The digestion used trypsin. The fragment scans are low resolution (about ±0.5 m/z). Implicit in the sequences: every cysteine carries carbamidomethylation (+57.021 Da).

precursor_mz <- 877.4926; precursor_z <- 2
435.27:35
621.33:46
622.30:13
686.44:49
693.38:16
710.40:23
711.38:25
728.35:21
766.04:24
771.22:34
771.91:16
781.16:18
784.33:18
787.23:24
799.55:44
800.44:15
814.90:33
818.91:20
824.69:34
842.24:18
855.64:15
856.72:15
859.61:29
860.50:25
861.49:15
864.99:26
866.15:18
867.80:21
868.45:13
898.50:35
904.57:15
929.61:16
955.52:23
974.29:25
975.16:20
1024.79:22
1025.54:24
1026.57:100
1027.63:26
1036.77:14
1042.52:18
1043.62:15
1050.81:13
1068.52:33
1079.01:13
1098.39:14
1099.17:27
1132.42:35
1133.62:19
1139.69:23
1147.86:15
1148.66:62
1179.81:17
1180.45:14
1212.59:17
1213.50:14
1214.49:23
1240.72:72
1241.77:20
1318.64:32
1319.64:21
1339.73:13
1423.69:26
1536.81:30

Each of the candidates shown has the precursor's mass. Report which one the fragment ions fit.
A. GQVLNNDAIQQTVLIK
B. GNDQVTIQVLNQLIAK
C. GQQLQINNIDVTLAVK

B fits best. Count the b and y ions that match: 1 for A, 14 for B and 0 for C.

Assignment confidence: very strong
Peak identities: y(6) (686.44); y(7) (799.55); y(8) (898.50); y(9) (1026.57); y(10) (1139.69); y(11) (1240.72); y(11)(2+) (621.33); y(12) (1339.73); b(7) (728.35); b(9) (955.52); b(10) (1068.52); b(13) (1423.69); b(14) (1536.81); b(7)-18 (710.40); b(7)-17 (711.38); precursor-18(2+) (868.45); y(7) iso1 (800.44); y(9) iso1 (1027.63); y(11) iso1 (1241.77)